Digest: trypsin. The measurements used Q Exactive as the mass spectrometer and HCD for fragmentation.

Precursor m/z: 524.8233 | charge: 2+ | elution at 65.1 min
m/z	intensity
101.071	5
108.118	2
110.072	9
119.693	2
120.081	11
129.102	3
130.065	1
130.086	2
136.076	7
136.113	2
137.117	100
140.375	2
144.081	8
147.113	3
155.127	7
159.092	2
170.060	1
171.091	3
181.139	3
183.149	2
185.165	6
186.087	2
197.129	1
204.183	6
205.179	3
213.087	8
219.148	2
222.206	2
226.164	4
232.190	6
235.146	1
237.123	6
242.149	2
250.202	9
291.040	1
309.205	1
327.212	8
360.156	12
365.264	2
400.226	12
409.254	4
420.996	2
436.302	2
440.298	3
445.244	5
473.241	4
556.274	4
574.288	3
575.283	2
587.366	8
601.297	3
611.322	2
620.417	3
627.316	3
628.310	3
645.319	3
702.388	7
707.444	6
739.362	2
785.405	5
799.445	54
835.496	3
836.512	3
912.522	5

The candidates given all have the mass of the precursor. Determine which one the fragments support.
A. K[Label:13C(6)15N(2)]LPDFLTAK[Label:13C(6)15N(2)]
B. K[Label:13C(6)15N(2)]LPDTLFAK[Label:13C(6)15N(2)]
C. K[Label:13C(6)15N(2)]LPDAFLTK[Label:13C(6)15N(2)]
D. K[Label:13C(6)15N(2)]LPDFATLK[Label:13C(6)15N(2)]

K[Label:13C(6)15N(2)]LPDFLTAK[Label:13C(6)15N(2)], labeled A. How many b and y ions match? 10 for A, 8 for B, 7 for C and 8 for D.

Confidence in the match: 0.99
Fragment assignments:
Imm-F	120.081
y1-H2O	137.117
y1	155.127
a2	222.206
y2	226.164
b2-H2O	232.190
b2	250.202
y3-H2O	309.205
y3	327.212
internal-PDF	360.156
y7(2+)	400.226
y4	440.298
internal-LPDF	473.241
internal-PDFLT	574.288
y5	587.366
y6	702.388
y7	799.445
y8	912.522